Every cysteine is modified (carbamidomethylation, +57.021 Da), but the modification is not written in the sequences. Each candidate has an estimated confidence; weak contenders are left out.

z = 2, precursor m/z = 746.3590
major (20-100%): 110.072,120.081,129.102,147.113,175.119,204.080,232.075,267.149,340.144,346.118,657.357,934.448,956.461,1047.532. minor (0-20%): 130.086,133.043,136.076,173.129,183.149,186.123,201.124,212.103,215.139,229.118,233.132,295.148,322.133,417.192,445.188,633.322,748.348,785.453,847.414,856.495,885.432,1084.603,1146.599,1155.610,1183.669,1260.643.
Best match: CANVLSVDELSER [firm, 99%]
Calculated monoisotopic mass: 1490.7035 Da; Observed mass: 1490.703 Da; Stretches of unproven order: C1-A2, E9-E12
Matched peaks: y1 175.119; y5 633.322; y6 748.348; y7 847.414; y8 934.448; y9 1047.532; y10 1146.599; y11 1260.643; b2 232.075; b3 346.118; b4 445.188; a1 133.043; a2 204.080; a4 417.192

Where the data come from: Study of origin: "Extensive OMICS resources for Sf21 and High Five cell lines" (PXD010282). Species listed for the study: Spodoptera frugiperda and Trichoplusia ni. The sample: strain: Sf21; material: cells; extract: tryptic peptides, high pH reversed-phase prefractionated; method: MaxQuant Andromeda peak list, HCD FTMS. Peptides were generated by digestion with trypsin. Note that fragments of known charge are reported as if singly charged.